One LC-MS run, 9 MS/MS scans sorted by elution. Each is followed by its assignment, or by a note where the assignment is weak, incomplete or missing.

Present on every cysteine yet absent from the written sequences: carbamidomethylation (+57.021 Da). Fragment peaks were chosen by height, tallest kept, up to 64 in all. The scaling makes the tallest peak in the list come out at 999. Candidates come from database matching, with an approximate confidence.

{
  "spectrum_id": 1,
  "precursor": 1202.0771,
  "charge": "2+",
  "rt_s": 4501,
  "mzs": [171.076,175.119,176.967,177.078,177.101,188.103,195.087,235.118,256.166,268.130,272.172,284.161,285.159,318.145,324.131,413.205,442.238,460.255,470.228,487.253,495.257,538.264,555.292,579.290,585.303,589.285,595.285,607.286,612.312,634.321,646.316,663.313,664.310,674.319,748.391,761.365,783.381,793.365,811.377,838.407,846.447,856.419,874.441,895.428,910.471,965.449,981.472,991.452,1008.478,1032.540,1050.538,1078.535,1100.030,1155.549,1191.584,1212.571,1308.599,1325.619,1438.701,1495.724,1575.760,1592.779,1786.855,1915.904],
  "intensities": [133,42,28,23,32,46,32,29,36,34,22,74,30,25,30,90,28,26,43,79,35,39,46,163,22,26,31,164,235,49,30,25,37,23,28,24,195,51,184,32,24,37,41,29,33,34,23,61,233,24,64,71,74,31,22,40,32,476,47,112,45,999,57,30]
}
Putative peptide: GFP[Oxidation]GLEGHPGLP[Oxidation]GFP[Oxidation]GPEGP[Oxidation]P[Oxidation]GPR
Posterior probability: 75%
Peak assignments:
m/z 171.076: int(P[Oxidation]G)
m/z 175.119: y1
m/z 177.101: a2
m/z 195.087: int(GH)
m/z 235.118: int(HP)
m/z 268.130: int(P[Oxidation]GP)
m/z 272.172: y2
m/z 284.161: int(P[Oxidation]GL)
m/z 318.145: b3
m/z 324.131: int(EGH)
m/z 413.205: int(P[Oxidation]GLE)
m/z 442.238: y4
m/z 470.228: int(P[Oxidation]GLEG)
m/z 538.264: y5-NH3
m/z 555.292: y5
m/z 585.303: int(PGLP[Oxidation]GF)
m/z 595.285: y6-NH3
m/z 607.286: int(P[Oxidation]GLEGH)
m/z 612.312: y6
m/z 663.313: y13^2
m/z 674.319: b7
m/z 783.381: b16^2
m/z 793.365: b8-H2O
m/z 811.377: b8
m/z 838.407: y8
m/z 856.419: y17-H2O^2
m/z 895.428: y9
m/z 965.449: b10
m/z 991.452: y10-NH3
m/z 1008.478: y10
m/z 1050.538: a11
m/z 1078.535: b11
m/z 1100.030: y22^2
m/z 1155.549: y11
m/z 1191.584: b12
m/z 1212.571: y12
m/z 1308.599: y13-NH3
m/z 1325.619: y13
m/z 1438.701: y14
m/z 1495.724: y15
m/z 1575.760: y16-NH3
m/z 1592.779: y16
m/z 1786.855: y18
m/z 1915.904: y19

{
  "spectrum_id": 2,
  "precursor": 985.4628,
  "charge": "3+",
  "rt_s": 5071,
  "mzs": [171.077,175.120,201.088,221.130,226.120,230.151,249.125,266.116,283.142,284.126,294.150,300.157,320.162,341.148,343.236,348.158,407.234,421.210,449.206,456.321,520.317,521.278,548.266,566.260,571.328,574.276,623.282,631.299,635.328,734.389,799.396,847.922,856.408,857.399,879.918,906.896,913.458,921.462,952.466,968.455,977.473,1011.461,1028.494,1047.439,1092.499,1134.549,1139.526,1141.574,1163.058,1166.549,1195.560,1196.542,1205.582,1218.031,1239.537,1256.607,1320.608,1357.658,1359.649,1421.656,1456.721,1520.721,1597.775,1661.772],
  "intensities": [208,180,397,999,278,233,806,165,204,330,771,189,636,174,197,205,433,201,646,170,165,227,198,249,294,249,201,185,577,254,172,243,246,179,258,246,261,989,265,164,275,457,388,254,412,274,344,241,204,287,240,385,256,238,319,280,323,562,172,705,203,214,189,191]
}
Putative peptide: GPEGPQGPPGHQGPP[Oxidation]GPDECEILDIIM[Oxidation]K
Posterior probability: 35%
Peak assignments:
m/z 230.151: y2-CH4SO
m/z 266.116: b3-H2O
m/z 283.142: int(GPQ)
m/z 284.126: b3
m/z 294.150: y2
m/z 341.148: b4
m/z 343.236: y3-CH4SO
m/z 407.234: y3
m/z 456.321: y4-CH4SO
m/z 520.317: y4
m/z 566.260: b6
m/z 574.276: int(PPGHQG)
m/z 623.282: b7
m/z 847.922: y15-CH4SO^2
m/z 856.408: b10-H2O
m/z 879.918: y15^2
m/z 1011.461: b11
m/z 1047.439: b21^2
m/z 1134.549: y21-CH4SO^2
m/z 1139.526: b12
m/z 1166.549: y21^2
m/z 1196.542: b13
m/z 1218.031: b24^2
m/z 1597.775: y14-CH4SO
m/z 1661.772: y14

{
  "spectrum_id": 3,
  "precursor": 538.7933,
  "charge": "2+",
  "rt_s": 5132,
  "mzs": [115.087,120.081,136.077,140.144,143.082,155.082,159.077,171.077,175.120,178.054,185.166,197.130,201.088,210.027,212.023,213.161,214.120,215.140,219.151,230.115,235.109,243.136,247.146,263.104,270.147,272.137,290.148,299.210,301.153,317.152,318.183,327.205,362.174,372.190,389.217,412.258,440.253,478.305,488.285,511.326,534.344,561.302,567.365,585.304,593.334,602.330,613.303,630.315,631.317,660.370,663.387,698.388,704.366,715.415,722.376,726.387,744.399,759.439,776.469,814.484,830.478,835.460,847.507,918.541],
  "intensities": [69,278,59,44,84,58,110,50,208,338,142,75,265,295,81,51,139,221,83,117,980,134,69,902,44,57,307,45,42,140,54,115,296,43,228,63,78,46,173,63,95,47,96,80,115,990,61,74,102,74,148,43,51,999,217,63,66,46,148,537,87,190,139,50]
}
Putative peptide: N[Deamidated]FVINVVN[Deamidated]R
Posterior probability: 98%
Peak assignments:
m/z 120.081: immonium F
m/z 175.120: y1
m/z 185.166: int(VI-CO)
m/z 213.161: int(VI)
m/z 214.120: int(NV)
m/z 219.151: int(FV-CO)
m/z 235.109: a2
m/z 247.146: int(FV)
m/z 263.104: b2
m/z 272.137: y2-H2O
m/z 290.148: y2
m/z 327.205: int(VIN)
m/z 362.174: b3
m/z 372.190: y3-NH3
m/z 389.217: y3
m/z 488.285: y4
m/z 585.304: y5-NH3
m/z 602.330: y5
m/z 698.388: y6-NH3
m/z 715.415: y6
m/z 814.484: y7

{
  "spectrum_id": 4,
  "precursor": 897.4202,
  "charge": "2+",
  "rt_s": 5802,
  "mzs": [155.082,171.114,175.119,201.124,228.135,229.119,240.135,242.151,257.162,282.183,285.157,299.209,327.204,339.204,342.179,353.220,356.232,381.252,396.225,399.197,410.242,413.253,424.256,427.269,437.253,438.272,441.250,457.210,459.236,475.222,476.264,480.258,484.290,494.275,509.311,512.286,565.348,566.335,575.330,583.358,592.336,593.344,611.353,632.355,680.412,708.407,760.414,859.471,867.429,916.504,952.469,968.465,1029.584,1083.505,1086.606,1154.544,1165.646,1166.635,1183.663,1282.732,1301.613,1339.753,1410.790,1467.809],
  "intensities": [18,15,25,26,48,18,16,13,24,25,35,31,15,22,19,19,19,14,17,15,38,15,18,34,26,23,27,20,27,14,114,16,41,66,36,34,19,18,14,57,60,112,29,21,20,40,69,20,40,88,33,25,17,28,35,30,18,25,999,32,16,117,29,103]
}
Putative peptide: EVYTFASEPN[Deamidated]DVFFK
Posterior probability: 60%
Peak assignments:
m/z 201.124: a2
m/z 229.119: b2
m/z 441.250: y3
m/z 475.222: b4-H2O
m/z 867.429: y7
m/z 1083.505: y9
m/z 1154.544: y10
m/z 1301.613: y11

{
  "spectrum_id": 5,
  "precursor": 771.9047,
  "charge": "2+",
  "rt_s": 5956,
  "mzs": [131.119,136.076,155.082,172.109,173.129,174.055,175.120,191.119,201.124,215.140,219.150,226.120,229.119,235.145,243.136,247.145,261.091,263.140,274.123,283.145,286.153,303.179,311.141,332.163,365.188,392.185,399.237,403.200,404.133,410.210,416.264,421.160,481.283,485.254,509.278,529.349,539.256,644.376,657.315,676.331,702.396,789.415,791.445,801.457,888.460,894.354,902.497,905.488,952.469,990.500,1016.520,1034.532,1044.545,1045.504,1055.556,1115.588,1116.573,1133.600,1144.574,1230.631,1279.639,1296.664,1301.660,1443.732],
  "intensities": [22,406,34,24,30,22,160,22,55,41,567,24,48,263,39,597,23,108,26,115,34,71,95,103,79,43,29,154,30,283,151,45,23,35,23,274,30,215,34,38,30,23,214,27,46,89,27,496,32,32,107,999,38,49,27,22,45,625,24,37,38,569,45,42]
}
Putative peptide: VFYVENFDILQR
Posterior probability: 99%
Peak assignments:
m/z 136.076: immonium Y
m/z 175.120: y1
m/z 201.124: int(VE-CO)
m/z 219.150: a2
m/z 229.119: int(VE)
m/z 235.145: int(YV-CO)
m/z 247.145: b2
m/z 263.140: int(YV)
m/z 283.145: int(FY-CO)
m/z 286.153: y2-NH3
m/z 303.179: y2
m/z 311.141: int(FY)
m/z 392.185: int(YVE)
m/z 399.237: y3-NH3
m/z 410.210: b3
m/z 416.264: y3
m/z 481.283: a4
m/z 509.278: b4
m/z 529.349: y4
m/z 539.256: int(FYVE)
m/z 644.376: y5
m/z 791.445: y6
m/z 888.460: y7-NH3
m/z 905.488: y7
m/z 1016.520: y8-H2O
m/z 1034.532: y8
m/z 1115.588: y9-H2O
m/z 1116.573: y9-NH3
m/z 1133.600: y9
m/z 1279.639: y10-NH3
m/z 1296.664: y10
m/z 1443.732: y11

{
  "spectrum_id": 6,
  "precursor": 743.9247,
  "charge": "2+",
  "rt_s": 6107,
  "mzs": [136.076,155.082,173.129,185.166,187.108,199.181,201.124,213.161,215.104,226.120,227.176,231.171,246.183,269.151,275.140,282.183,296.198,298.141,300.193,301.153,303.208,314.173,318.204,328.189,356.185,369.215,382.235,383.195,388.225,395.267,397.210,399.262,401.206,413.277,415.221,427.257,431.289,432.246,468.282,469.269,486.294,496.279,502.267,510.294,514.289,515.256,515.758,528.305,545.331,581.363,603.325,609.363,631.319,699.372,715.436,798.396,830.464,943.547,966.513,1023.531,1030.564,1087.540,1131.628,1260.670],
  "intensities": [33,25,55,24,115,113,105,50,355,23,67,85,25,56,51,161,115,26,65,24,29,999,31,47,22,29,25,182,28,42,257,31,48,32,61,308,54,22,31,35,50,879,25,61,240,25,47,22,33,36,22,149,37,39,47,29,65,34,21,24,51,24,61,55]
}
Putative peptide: LLETSIDGILADVK
Posterior probability: 90%
Peak assignments:
m/z 199.181: a2
m/z 227.176: b2
m/z 246.183: y2
m/z 415.221: y4-NH3
m/z 432.246: y4
m/z 528.305: y5-NH3
m/z 545.331: y5
m/z 715.436: y7
m/z 830.464: y8
m/z 943.547: y9
m/z 1131.628: y11
m/z 1260.670: y12

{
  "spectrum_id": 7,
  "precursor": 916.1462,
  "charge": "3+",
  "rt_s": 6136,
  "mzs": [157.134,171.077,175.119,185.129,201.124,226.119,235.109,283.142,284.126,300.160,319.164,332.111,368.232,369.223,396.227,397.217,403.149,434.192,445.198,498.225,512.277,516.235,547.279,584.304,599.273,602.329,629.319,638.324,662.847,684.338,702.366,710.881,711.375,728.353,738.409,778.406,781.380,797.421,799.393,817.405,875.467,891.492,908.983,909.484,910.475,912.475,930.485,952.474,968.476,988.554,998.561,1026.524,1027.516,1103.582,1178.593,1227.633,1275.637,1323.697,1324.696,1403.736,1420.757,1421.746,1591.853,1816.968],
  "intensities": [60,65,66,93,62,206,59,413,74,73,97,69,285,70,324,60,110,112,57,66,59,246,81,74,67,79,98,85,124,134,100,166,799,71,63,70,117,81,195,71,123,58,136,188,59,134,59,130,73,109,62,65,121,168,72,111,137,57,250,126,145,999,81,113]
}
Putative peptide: IADTN[Deamidated]ITSIPQGLPPSLTELHLDGN[Deamidated]K
Posterior probability: 98%
Peak assignments:
m/z 157.134: a2
m/z 185.129: b2
m/z 201.124: int(SI)
m/z 226.119: int(PQ)
m/z 283.142: int(PQG)
m/z 300.160: b3
m/z 319.164: y3
m/z 332.111: int(DTN[Deamidated])
m/z 396.227: int(IPQG)
m/z 403.149: int(ADTN[Deamidated])
m/z 434.192: y4
m/z 445.198: int(DTN[Deamidated]I)
m/z 498.225: b5-H2O
m/z 516.235: b5
m/z 547.279: y5
m/z 629.319: b6
m/z 662.847: y12^2
m/z 684.338: y6
m/z 702.366: y13-H2O^2
m/z 711.375: y13^2
m/z 797.421: y7
m/z 799.393: b8-H2O
m/z 817.405: b8
m/z 908.983: y17^2
m/z 909.484: y17^2 13C
m/z 910.475: precursor-NH3^3
m/z 912.475: b9-H2O
m/z 930.485: b9
m/z 1027.516: y9
m/z 1227.633: y11
m/z 1324.696: y12
m/z 1403.736: y13-H2O
m/z 1421.746: y13
m/z 1591.853: y15
m/z 1816.968: y17

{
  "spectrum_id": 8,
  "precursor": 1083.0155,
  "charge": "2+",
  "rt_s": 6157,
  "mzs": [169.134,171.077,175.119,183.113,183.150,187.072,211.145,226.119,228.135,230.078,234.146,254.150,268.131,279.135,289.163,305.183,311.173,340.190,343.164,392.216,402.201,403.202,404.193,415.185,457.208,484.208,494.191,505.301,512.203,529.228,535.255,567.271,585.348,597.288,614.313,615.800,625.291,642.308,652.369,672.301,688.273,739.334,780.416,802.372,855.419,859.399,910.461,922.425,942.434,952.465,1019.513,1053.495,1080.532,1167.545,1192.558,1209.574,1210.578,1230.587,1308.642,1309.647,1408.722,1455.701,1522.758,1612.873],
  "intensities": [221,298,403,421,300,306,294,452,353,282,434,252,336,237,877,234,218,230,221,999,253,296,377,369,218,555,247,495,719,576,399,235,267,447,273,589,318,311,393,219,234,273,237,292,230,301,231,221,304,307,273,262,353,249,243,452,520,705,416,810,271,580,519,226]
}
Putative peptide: LGEDNIN[Deamidated]VVEGNEQFISASK isolated at M+1
Posterior probability: 65%
Peak assignments:
m/z 234.146: y2
m/z 305.183: y3
m/z 343.164: int(DNI)
m/z 392.216: y4
m/z 415.185: b4
m/z 505.301: y5
m/z 512.203: b5-NH3
m/z 529.228: b5
m/z 614.313: a6
m/z 625.291: b6-NH3
m/z 642.308: b6
m/z 652.369: y6
m/z 739.334: b7-H2O
m/z 1080.532: y10
m/z 1192.558: y11-NH3
m/z 1209.574: y11
m/z 1210.578: y11 13C
m/z 1308.642: y12
m/z 1309.647: y12 13C
m/z 1522.758: y14

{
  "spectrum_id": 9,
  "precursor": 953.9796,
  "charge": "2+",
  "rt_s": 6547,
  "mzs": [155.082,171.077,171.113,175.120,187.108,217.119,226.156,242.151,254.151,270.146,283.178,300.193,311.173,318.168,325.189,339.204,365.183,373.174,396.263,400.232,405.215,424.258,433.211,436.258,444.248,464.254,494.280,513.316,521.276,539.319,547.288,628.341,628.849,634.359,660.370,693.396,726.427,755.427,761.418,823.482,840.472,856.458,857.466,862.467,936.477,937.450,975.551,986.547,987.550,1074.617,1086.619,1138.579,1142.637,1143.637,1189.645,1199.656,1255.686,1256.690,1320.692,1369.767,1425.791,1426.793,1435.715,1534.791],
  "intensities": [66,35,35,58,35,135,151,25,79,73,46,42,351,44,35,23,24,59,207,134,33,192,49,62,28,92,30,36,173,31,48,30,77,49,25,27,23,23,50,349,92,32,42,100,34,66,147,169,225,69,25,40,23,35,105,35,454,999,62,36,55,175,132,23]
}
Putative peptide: LGSDVDMDVLTTLSLGDR
Posterior probability: 90%
Peak assignments:
m/z 171.113: b2
m/z 175.120: y1
m/z 373.174: b4
m/z 547.288: y5
m/z 660.370: y6
m/z 761.418: y7
m/z 862.467: y8
m/z 975.551: y9
m/z 1074.617: y10
m/z 1189.645: y11
m/z 1320.692: y12
m/z 1435.715: y13
m/z 1534.791: y14

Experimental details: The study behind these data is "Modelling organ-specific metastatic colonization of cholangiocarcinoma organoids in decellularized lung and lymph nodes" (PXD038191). The sample was prepared from Homo sapiens. enzyme=trypsin. Instrument: Orbitrap Fusion Lumos, HCD.